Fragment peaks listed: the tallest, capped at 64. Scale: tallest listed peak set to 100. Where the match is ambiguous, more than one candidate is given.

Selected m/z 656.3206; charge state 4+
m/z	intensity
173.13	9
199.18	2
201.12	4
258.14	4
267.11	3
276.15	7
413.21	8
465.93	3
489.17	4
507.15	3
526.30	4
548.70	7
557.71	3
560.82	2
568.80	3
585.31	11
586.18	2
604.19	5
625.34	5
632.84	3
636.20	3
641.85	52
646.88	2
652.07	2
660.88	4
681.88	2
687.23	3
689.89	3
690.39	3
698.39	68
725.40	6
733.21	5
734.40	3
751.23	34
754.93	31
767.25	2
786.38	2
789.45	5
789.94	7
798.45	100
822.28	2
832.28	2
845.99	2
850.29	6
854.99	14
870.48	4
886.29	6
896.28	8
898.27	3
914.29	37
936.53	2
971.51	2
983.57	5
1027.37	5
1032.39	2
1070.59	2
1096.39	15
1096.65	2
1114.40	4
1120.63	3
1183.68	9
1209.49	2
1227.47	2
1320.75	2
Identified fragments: 173.13 is int LS-CO | 201.12 is int LS | 258.14 is y2-H2O | 267.11 is int HE | 276.15 is y2 | 413.21 is y3 | 465.93 is y11+++ | 489.17 is int PC[Carboxymethyl]TE | 526.30 is y4 | 585.31 is y9++ | 604.19 is int PC[Carboxymethyl]TED | 632.84 is y10-H2O++ | 636.20 is b5 | 641.85 is y10++ | 652.07 is p-NH3++++ | 687.23 is b6-CH4SO | 698.39 is y11++ | 733.21 is b6-H2O | 751.23 is b6 | 754.93 is y12++ | 767.25 is int PC[Carboxymethyl]TEDY | 786.38 is y6 | 789.45 is y13-H2O++ | 789.94 is y13-NH3++ | 798.45 is y13++ | 845.99 is y14-H2O++ | 850.29 is b7-CH4SO | 854.99 is y14++ | 886.29 is a7 | 896.28 is b7-H2O | 914.29 is b7 | 936.53 is y15++ | 1027.37 is b8 | 1096.39 is b9-H2O | 1114.40 is b9 | 1209.49 is b10-H2O
Candidate: M[Oxidation]PC[Carboxymethyl]TEDYLSLILNRLC[Carboxymethyl]VLHEK
Certainty: 98%
Elemental formula: C113H184N28O37S3 | Calculated monoisotopic mass: 2621.2539 Da | Precursor mass error: -0.2 ppm | Explained intensity: 84% | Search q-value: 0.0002 | Observed mass: 2621.253 Da | Residues whose order the peaks leave open: M1-E5, N13-L15, C16-V17, E20-K21

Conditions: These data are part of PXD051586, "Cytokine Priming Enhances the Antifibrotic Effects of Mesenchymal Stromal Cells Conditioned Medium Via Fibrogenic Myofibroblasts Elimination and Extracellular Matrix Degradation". Material from Homo sapiens was analysed. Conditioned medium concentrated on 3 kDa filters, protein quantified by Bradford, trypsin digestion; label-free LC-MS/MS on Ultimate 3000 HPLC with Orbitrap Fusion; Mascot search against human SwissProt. Sample conditions: strain: adipose-derived mesenchymal stromal cells; material: conditioned medium; treatment: none (resting); extract: proteins retained on 3 kDa filter. Digestion of the proteins employed trypsin. Instrument of acquisition: Orbitrap Fusion.